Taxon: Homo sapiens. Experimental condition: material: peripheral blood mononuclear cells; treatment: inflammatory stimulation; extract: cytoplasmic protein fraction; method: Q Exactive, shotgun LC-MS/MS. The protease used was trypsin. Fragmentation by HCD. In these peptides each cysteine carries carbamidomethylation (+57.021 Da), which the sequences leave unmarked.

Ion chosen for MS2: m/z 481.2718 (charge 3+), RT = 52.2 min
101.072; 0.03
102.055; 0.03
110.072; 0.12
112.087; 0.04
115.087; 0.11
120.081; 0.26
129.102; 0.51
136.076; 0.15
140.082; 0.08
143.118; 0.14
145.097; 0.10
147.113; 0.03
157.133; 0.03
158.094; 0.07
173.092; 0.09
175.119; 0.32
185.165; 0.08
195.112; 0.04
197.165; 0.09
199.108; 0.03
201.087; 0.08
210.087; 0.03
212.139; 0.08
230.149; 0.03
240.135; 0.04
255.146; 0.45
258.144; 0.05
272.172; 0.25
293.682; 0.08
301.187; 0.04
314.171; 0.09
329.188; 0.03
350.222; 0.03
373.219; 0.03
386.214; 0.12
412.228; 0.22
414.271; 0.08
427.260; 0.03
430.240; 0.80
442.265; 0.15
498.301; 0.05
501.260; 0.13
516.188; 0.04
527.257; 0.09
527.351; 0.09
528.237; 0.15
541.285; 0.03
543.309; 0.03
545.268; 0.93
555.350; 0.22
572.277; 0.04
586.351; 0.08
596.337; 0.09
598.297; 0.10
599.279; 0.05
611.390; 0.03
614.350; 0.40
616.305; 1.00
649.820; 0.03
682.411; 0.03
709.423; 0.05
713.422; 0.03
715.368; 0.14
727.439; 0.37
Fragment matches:
175.119	y1
272.172	y2
373.219	y3
430.240	y4
545.268	y5
616.305	y6
715.368	y7
173.092	b2
301.187	b3
614.350	b6
727.439	b7
158.094	y1-NH3
255.146	y2-NH3
412.228	y4-H2O
527.257	y5-H2O
528.237	y5-NH3
598.297	y6-H2O
599.279	y6-NH3
596.337	b6-H2O
709.423	b7-H2O
145.097	a2
586.351	a6
199.108	int(TP)
201.087	int(EA)
230.149	int(KE-CO)
240.135	int(KE-H2O)
258.144	int(KE)
314.171	int(EAL)
442.265	int(KEAL)
102.055	imm. E
112.087	imm. R-NH3
Sequences that fit:
* TAKEALLVAN[+0.9840]GTPR, 0.99
Modifications: deamidation on N10
Bond coverage: 10 of 13
Source protein: Aldehyde dehydrogenase family 16 member A1 (ALDH16A1, Q8IZ83)
Measured neutral mass: 1440.794 Da
Order not fixed by the main ion series: T1-A2, E4-L6